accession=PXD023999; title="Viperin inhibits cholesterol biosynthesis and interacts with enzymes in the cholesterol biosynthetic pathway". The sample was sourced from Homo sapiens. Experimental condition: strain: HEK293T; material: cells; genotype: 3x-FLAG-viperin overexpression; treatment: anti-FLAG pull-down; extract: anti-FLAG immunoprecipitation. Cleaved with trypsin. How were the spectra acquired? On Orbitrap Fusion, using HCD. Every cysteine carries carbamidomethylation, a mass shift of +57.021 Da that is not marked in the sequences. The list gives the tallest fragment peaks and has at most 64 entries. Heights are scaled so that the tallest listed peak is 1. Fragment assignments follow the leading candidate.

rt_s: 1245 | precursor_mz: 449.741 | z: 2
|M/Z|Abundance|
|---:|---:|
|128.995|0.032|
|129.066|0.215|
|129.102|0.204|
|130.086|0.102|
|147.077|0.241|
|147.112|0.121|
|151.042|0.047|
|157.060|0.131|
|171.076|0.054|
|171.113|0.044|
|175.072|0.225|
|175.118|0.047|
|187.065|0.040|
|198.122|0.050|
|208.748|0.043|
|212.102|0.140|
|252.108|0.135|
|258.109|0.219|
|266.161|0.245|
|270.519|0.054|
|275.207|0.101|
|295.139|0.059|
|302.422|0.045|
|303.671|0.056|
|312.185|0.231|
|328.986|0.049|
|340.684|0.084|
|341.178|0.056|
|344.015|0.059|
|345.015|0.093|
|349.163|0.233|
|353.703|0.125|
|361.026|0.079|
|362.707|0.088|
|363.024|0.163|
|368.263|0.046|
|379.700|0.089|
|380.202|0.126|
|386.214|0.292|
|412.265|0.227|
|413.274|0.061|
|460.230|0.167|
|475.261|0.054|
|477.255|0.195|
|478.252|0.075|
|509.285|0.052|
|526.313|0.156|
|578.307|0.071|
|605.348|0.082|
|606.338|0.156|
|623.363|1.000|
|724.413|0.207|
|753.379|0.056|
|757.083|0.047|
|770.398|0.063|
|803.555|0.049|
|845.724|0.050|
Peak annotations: 623.36 -> y(5) | 266.16 -> int HK | 147.08 -> a(2) | 349.16 -> int PNH | 312.19 -> y(5)^2 | 412.27 -> y(3) | 175.07 -> b(2) | 258.11 -> b(3)-H2O | 724.41 -> y(6) | 129.10 -> y(1)-H2O | 477.26 -> int PNHK | 526.31 -> y(4) | 606.34 -> y(5)-NH3 | 212.10 -> int PN | 252.11 -> int NH | 157.06 -> b(2)-H2O | 380.20 -> int NHK | 353.70 -> y(6)-H2O^2 | 147.11 -> y(1) | 130.09 -> y(1)-NH3 | 275.21 -> y(2) | 362.71 -> y(6)^2 | 303.67 -> y(5)-NH3^2 | 509.29 -> y(4)-NH3
Peptide call: SSTPNHKK 99%
Modifications: none
Chemical formula: C37H63N13O13
Explained intensity: 65%
Precursor neutral mass: 897.467 Da